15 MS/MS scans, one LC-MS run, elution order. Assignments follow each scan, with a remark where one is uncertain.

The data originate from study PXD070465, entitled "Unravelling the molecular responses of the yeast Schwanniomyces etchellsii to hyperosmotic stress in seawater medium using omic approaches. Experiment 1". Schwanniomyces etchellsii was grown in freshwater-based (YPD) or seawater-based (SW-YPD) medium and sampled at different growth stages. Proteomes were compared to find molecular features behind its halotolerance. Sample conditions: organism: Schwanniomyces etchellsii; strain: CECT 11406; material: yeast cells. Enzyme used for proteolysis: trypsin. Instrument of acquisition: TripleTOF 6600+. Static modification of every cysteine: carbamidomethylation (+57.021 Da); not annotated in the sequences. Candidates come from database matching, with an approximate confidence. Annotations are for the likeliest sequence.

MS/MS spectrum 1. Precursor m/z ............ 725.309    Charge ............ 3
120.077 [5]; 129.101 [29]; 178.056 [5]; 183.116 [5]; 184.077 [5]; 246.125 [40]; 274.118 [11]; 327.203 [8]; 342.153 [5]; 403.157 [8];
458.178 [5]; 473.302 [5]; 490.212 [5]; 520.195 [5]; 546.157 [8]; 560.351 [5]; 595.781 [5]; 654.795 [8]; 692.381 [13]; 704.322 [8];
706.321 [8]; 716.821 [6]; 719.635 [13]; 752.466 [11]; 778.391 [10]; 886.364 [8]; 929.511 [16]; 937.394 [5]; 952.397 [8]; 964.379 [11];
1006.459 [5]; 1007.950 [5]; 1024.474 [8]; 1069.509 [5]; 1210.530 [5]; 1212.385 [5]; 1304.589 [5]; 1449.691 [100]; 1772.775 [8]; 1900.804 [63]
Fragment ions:
m/z 473.302: y4
m/z 560.351: y5
m/z 1024.474: y9
m/z 1210.530: y10
m/z 886.364: y15++
m/z 1900.804: y16
m/z 274.118: b2
m/z 403.157: b3
m/z 964.379: b8
m/z 129.101: y1-H2O
m/z 1006.459: y9-H2O
m/z 246.125: a2
m/z 719.635: precursor-NH3+++
m/z 327.203: internal PTK
Proposed peptide: CIESGKECWSCGCSPTKK
Conf.: 90%
Chemical formula: C87H140N26O31S4
Bond coverage: 6 of 17

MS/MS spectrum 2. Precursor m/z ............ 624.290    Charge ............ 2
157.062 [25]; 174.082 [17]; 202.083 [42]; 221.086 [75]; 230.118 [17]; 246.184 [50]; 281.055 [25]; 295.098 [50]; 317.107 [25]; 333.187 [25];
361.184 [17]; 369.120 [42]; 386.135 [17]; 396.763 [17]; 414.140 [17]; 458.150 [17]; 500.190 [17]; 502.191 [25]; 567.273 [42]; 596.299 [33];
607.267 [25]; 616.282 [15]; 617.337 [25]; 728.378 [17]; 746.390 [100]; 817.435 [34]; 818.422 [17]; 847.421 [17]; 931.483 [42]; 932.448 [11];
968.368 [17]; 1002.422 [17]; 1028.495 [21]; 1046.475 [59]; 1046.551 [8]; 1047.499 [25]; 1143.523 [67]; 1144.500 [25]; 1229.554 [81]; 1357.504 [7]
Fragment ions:
m/z 246.184: y2
m/z 746.390: y6
m/z 817.435: y7
m/z 931.483: y8
m/z 567.273: y10++
m/z 202.083: b2
m/z 317.107: b3
m/z 502.191: b5
m/z 728.378: y6-H2O
m/z 1028.495: y9-H2O
Proposed peptide: NSDNAEEEIVK
Conf.: 99%
Chemical formula: C50H82N14O23
Bond coverage: 6 of 10

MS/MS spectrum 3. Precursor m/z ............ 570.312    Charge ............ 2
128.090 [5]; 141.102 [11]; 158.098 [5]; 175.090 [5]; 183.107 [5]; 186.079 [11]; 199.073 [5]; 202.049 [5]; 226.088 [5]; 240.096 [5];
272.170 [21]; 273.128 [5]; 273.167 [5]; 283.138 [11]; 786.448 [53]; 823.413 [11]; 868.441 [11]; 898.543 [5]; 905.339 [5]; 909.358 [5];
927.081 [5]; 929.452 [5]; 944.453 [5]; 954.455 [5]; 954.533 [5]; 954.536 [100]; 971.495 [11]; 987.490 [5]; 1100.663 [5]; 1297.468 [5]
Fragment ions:
m/z 272.170: y2
m/z 786.448: y7
m/z 954.536: y9
m/z 283.138: b4
m/z 868.441: b10
Proposed peptide: GGAPASTNLVPR
Conf.: 90%
Chemical formula: C48H82N16O16
Bond coverage: 4 of 11

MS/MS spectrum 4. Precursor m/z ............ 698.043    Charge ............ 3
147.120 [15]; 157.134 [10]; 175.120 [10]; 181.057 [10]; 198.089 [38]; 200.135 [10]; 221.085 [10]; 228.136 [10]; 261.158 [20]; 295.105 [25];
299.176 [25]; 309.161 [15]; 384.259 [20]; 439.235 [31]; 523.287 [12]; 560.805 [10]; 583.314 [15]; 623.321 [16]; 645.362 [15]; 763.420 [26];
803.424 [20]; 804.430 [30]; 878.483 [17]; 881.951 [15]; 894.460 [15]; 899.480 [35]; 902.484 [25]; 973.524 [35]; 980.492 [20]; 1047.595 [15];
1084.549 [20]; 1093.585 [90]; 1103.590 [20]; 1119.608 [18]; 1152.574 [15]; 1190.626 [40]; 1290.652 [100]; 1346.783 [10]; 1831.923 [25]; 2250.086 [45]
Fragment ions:
m/z 261.158: y2
m/z 803.424: y7
m/z 902.484: y8
m/z 973.524: y9
m/z 763.420: b7
m/z 439.235: b8++
m/z 1119.608: b10
m/z 1190.626: b11
m/z 645.362: b12++
m/z 1084.549: y10-H2O
m/z 228.136: internal AVG
Proposed peptide: RPHTTGLNLEAVGLEKDNK
Conf.: 90%
Chemical formula: C89H150N28O30
Bond coverage: 6 of 18

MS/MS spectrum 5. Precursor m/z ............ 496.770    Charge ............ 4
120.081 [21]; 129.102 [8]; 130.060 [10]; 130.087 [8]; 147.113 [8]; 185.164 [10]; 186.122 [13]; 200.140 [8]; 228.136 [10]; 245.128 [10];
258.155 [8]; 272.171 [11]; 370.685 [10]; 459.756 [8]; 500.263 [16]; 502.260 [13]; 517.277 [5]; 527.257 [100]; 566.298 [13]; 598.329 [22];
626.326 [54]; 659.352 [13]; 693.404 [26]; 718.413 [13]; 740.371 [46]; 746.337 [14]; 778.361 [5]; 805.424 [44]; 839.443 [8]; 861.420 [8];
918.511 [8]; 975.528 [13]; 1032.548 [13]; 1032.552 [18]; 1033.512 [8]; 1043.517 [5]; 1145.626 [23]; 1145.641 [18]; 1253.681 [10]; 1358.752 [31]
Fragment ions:
m/z 147.113: y1
m/z 805.424: y6
m/z 1358.752: y11
m/z 258.155: b2
m/z 527.257: b5
m/z 626.326: b6
m/z 740.371: b7
m/z 370.685: b7++
m/z 129.102: y1-H2O
m/z 130.087: y1-NH3
m/z 598.329: a6
m/z 200.140: internal NI-CO
m/z 228.136: internal NI
Proposed peptide: TRPDGVNIINVNKTWEK
Conf.: 90%
Chemical formula: C87H142N26O27
Bond coverage: 6 of 16

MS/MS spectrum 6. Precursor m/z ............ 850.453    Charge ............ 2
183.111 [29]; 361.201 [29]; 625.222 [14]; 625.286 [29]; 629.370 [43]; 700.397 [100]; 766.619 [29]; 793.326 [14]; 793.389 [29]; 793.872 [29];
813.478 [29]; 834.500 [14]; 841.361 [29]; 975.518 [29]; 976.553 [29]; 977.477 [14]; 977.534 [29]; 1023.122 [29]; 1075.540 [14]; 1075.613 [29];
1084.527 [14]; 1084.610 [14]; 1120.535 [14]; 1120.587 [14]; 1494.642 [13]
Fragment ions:
m/z 629.370: y6
m/z 700.397: y7
m/z 813.478: y8
m/z 976.553: y9
m/z 1075.613: y10
m/z 625.286: b6
Proposed peptide: GENPNLVYIAPSGIQK
Conf.: 90%
Chemical formula: C76H122N20O24
Bond coverage: 5 of 15

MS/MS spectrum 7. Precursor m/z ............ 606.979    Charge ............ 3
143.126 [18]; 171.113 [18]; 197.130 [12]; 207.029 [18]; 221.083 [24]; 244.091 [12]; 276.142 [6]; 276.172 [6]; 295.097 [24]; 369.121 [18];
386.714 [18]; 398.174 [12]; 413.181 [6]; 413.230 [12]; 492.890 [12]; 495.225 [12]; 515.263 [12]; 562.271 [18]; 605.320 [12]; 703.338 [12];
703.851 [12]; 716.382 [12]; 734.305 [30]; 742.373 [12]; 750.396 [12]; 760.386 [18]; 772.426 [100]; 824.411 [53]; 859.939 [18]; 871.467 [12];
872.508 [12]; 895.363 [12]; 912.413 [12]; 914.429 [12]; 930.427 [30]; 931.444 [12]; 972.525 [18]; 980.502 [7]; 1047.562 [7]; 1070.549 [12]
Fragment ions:
m/z 772.426: y8
m/z 386.714: y8++
m/z 972.525: y10
m/z 734.305: b7
m/z 716.382: y14-NH3++
m/z 930.427: b9-H2O
Proposed peptide: QANGSFELTVPLPSSSGK
Conf.: 60%

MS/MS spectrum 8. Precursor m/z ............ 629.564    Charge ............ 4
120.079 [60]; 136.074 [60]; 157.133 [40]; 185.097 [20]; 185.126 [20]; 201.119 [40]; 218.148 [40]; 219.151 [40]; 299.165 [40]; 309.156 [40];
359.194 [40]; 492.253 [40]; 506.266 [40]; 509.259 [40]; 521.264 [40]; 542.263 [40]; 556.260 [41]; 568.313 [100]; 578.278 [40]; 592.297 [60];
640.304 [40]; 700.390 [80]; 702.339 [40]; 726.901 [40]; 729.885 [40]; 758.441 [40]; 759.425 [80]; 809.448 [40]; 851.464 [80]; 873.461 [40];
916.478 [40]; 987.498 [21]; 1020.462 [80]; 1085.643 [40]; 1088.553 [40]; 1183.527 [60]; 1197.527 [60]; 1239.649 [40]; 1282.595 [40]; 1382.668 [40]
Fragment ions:
m/z 700.390: y7
m/z 916.478: y9
m/z 987.498: y10
m/z 185.126: b2
m/z 1020.462: b9
m/z 1183.527: b10
m/z 1282.595: b11
m/z 157.133: a2
m/z 120.079: imm F
m/z 136.074: imm Y
Proposed peptide: ALGYKDEENYVVFATDPNAALSK
Conf.: 90%
Chemical formula: C113H171N27O38
Bond coverage: 7 of 22

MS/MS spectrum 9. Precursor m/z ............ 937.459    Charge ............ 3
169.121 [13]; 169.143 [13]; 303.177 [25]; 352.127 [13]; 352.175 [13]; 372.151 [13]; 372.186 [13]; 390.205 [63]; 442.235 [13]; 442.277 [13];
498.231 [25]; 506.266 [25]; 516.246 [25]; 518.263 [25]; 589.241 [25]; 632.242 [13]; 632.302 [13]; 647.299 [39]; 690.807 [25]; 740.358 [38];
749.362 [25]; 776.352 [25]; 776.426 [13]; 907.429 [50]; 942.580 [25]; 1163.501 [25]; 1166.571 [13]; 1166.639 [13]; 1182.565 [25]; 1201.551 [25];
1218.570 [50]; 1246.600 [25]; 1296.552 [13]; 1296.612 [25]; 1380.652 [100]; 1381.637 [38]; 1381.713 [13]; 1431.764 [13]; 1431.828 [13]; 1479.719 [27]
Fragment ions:
m/z 506.266: y4
m/z 749.362: y6
m/z 907.429: y8
m/z 1380.652: y13
m/z 1479.719: y14
m/z 740.358: y14++
m/z 1218.570: b12
m/z 1246.600: y24-NH3++
m/z 1201.551: b12-NH3
m/z 372.186: internal GNSI
Proposed peptide: STLINTLCGGNSIVPTSSTASQDPYAR
Conf.: 60%

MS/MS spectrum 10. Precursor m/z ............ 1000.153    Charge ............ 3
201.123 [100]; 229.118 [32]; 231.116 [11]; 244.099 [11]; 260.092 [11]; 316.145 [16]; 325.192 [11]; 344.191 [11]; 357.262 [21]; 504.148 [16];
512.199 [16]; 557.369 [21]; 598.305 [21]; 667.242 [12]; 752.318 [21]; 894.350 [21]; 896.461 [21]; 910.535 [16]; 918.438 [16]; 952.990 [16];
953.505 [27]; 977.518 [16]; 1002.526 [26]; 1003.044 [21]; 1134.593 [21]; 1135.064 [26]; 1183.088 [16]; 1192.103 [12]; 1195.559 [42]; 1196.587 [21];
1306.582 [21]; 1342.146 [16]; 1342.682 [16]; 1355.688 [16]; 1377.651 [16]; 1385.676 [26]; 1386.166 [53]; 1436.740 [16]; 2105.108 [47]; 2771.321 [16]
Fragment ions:
m/z 557.369: y5
m/z 1195.559: y10
m/z 1436.740: y12
m/z 896.461: y15++
m/z 952.990: y16++
m/z 1002.526: y17++
m/z 2105.108: y18
m/z 1134.593: y19++
m/z 1342.146: y23++
m/z 1385.676: y24++
m/z 229.118: b2
m/z 316.145: b3
m/z 894.350: b8
m/z 1183.088: y20-NH3++
m/z 201.123: a2
m/z 1386.166: y24++ isotope
Proposed peptide: DISDGENYTVLLNQLQPEHCDLSPLK
Conf.: 90%
Chemical formula: C129H204N34O46S
Bond coverage: 10 of 25

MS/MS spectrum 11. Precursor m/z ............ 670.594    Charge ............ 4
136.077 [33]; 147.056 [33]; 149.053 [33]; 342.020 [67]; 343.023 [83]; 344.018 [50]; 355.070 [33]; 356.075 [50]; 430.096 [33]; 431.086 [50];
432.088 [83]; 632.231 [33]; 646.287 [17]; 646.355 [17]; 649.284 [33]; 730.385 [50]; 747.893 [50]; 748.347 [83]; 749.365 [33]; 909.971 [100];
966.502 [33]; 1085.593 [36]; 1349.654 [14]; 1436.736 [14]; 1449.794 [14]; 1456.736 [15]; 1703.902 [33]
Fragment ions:
m/z 730.385: y12++
m/z 1703.902: y14
m/z 909.971: y15++
m/z 966.502: y16++
m/z 649.284: b5
m/z 748.347: b6
m/z 1349.654: b11
m/z 136.077: imm Y
Proposed peptide: LNEEYVLDMIEEQLKSNNKLEK
Conf.: 90%
Chemical formula: C116H191N29O41S
Bond coverage: 6 of 21

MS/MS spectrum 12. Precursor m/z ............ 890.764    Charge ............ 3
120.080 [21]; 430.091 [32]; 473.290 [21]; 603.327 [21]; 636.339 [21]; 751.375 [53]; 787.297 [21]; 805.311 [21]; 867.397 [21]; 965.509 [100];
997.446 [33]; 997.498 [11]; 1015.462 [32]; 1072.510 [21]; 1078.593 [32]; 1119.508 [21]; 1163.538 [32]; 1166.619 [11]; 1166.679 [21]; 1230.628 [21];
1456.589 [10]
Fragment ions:
m/z 473.290: y4
m/z 751.375: y6
m/z 965.509: y8
m/z 1078.593: y9
m/z 1015.462: b9
m/z 997.446: b9-H2O
m/z 120.080: imm F
Proposed peptide: ESEEKSDPIFDDLSLTIDYNLAR
Conf.: 90%
Chemical formula: C116H180N28O44
Bond coverage: 5 of 22

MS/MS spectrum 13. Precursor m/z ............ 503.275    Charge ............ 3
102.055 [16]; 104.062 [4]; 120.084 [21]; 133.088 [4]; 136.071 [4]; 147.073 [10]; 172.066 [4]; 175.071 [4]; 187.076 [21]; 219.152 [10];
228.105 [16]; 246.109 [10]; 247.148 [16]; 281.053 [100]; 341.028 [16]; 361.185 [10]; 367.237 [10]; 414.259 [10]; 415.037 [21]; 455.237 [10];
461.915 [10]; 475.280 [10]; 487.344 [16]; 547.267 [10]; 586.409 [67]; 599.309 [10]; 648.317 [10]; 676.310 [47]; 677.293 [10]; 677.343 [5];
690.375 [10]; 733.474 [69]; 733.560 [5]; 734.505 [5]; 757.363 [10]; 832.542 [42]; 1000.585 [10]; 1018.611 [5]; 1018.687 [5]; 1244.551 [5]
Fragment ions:
m/z 586.409: y5
m/z 733.474: y6
m/z 367.237: y6++
m/z 832.542: y7
m/z 1018.611: y9
m/z 175.071: b2
m/z 246.109: b3
m/z 547.267: b6
m/z 676.310: b7
m/z 1000.585: y9-H2O
m/z 228.105: b3-H2O
m/z 757.363: b8-H2O
m/z 648.317: a7
m/z 102.055: imm E
m/z 120.084: imm F
Proposed peptide: SSALMGEVFVNLLK
Conf.: 90%
Chemical formula: C68H114N16O20S
Bond coverage: 7 of 13

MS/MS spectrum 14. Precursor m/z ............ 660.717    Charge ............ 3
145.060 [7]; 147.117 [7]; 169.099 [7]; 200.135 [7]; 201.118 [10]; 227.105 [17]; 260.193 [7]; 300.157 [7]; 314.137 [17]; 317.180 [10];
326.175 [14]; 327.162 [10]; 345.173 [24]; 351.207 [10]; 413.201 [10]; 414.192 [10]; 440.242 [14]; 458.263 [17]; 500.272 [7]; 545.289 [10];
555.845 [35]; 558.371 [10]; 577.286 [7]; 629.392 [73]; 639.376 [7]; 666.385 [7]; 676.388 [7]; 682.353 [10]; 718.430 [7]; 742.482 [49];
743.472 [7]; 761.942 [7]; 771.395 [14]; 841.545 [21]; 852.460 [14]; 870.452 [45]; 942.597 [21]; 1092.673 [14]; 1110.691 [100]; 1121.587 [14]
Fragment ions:
m/z 260.193: y2
m/z 558.371: y5
m/z 629.392: y6
m/z 742.482: y7
m/z 841.545: y8
m/z 942.597: y9
m/z 1110.691: y11
m/z 555.845: y11++
m/z 718.430: y14++
m/z 761.942: y15++
m/z 145.060: b2
m/z 345.173: b4
m/z 458.263: b5
m/z 545.289: b6
m/z 771.395: b8
m/z 870.452: b9
m/z 1092.673: y11-H2O
m/z 327.162: b4-H2O
m/z 440.242: b5-H2O
m/z 852.460: b9-H2O
m/z 1121.587: b12-H2O
m/z 317.180: a4
m/z 413.201: internal SPEV
Proposed peptide: SGSLLSPEVPATVLANLALK
Conf.: 99%
Chemical formula: C89H154N22O28
Bond coverage: 12 of 19

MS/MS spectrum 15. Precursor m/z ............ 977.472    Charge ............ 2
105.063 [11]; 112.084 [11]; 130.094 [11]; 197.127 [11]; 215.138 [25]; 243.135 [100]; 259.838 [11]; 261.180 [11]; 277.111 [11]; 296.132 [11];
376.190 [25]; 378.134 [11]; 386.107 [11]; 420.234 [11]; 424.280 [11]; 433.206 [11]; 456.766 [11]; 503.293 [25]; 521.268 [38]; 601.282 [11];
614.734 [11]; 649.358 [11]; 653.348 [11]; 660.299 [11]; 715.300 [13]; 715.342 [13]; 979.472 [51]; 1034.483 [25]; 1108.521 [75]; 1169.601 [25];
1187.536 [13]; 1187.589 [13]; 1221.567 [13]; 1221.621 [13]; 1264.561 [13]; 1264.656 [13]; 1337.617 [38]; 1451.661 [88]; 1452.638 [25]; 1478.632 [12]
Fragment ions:
m/z 420.234: y3
m/z 521.268: y4
m/z 979.472: y8
m/z 1108.521: y9
m/z 1221.621: y10
m/z 1451.661: y12
m/z 243.135: b2
m/z 503.293: b4
m/z 660.299: y11-NH3++
m/z 715.342: b6-H2O
m/z 215.138: a2
m/z 376.190: internal IFD
m/z 378.134: internal FDD
Proposed peptide: EIIFDDLESEIETLCK
Conf.: 90%
Chemical formula: C85H136N18O32S
Bond coverage: 7 of 15